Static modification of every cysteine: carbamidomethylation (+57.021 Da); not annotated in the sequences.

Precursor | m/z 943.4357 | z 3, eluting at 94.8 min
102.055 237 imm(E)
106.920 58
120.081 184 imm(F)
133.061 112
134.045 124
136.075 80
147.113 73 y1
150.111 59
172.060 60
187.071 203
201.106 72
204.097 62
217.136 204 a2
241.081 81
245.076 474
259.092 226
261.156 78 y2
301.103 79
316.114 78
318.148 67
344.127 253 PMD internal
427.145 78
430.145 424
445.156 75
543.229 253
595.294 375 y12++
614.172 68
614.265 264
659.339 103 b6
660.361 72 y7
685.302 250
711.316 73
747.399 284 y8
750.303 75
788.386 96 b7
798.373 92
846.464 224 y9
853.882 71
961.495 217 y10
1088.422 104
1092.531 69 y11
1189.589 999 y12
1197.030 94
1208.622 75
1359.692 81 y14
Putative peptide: MLSDLVEFCDQMGLPMDVSSAGALNK [90%]
Chemical formula: C119H194N30O41S4
Backbone bonds with an ion: 11 of 25
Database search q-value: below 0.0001
Protein: DIS3-like exonuclease 2 (Dis3l2, Q8CI75)

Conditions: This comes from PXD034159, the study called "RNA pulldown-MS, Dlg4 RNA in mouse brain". Sample origin: Mus musculus. Sample conditions: material: brain lysate; extract: RNA pulldown eluate (biotin elution). Proteins were cut into peptides with trypsin. Instrument | Q Exactive HF.